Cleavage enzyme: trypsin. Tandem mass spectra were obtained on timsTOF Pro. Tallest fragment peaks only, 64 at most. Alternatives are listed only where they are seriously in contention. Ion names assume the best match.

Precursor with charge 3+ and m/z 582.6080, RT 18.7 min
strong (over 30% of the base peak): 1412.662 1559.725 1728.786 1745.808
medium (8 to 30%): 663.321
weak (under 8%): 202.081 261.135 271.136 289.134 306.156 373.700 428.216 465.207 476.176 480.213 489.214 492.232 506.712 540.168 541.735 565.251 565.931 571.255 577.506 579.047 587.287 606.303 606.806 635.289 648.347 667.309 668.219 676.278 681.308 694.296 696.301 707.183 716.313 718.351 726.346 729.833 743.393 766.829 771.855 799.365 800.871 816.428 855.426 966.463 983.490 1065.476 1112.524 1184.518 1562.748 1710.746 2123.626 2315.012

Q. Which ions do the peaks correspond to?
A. [(1412.662, "y13"), (1745.808, "parent"), (1559.725, "y14"), (663.321, "y12++"), (1112.524, "y10"), (306.156, "a2"), (771.855, "y14-NH3++"), (966.463, "y9-NH3"), (983.490, "y9"), (855.426, "y8"), (428.216, "y8++"), (606.303, "y11++"), (541.735, "b9-NH3++"), (202.081, "SN internal"), (271.136, "GVN internal")]

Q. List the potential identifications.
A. WFSNVEQHATEGVNK
Probability correct: 99%

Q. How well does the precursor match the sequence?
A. The expected m/z is 582.6129, making the error -8.4 ppm.

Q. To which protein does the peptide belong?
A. Uncharacterized protein (PDIGIT_LOCUS13842, A0A9W4UPP8), residues 104 to 118.